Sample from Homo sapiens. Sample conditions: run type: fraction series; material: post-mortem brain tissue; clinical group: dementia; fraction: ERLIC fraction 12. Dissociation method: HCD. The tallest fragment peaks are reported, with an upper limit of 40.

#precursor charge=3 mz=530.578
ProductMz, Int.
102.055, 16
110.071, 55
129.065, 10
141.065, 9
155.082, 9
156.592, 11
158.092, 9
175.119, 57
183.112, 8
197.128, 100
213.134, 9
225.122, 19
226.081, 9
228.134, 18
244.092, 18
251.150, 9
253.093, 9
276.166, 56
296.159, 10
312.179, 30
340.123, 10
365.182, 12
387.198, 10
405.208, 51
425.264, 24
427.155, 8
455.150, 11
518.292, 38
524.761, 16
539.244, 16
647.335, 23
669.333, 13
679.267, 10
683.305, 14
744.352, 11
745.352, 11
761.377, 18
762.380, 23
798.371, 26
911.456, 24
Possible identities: {"[-17.0265]-QLDSDHLEEDIHR": 0.99}
PTMs: cyclisation to pyroglutamate on the N-terminus; Calculated mass: 1588.7118 Da; Observed mass: 1588.712 Da; Residues whose order the peaks leave open: Q1-L2, D3-D5, E9-D10
Annotation: 197.13 (a2), 175.12 (y1), 110.07 (imm(H)), 312.18 (y2), 798.37 (y6), 425.26 (y3), 911.46 (y7), 225.12 (b2), 524.76 (y8++), 102.06 (imm(E)), 683.31 (y11++), 669.33 (y5), 156.59 (y2++), 455.15 (int DSDH), 679.27 (b6), 340.12 (int SDH), 251.15 (int HL), 253.09 (int DH), 213.13 (y3++), 158.09 (y1-NH3)